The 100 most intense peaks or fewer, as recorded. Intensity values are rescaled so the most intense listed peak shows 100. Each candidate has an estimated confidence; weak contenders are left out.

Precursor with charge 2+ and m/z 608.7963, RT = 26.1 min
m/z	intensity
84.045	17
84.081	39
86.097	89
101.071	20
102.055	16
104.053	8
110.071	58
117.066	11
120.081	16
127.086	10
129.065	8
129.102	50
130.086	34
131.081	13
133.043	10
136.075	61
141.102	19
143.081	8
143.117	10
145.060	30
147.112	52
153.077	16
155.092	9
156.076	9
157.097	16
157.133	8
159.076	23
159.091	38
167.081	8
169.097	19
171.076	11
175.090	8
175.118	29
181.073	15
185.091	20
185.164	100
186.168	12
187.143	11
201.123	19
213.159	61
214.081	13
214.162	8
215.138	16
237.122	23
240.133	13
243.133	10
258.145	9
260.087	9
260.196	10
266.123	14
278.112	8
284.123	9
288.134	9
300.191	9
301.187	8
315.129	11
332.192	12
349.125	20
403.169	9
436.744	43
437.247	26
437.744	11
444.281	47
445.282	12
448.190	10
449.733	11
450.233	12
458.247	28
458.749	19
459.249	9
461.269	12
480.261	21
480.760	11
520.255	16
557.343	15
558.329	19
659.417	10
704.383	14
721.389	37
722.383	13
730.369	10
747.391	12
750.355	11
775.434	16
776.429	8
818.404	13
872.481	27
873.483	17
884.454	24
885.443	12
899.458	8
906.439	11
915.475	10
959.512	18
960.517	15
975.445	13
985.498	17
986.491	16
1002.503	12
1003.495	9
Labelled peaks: y1 +K at 147.112 | y2 +L at 260.196 | y4 +PS at 444.281 | y5 +N at 558.329 | y6 +Y at 721.389 | y7 +Y at 884.454 | y8 +T at 985.498 | b2 +SG at 145.060 | y1-H2O at 129.102 | y1-NH3 at 130.086 | b3-H2O at 214.081 | b4-H2O at 315.129 | a2 at 117.066 | K-NH3 immonium at 84.081 | L/I immonium at 86.097 | Y immonium at 136.075 | y4 M+1 at 445.282
Peptide call: SGSTYYNPSLK
Match probability: 0.99
Molecular formula: C54H81N13O19; Monoisotopic mass: 1215.5772 Da; Precursor error: +0.7 ppm; Backbone bonds with an ion: 8 of 10; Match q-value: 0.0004; Observed mass: 1215.578 Da; Cleavage: one end was not made by the enzyme

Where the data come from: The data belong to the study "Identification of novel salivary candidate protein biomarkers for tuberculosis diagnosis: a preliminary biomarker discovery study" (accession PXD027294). The sample was sourced from Homo sapiens. Proteolytic enzyme: trypsin. Run on Q Exactive, fragmented with HCD.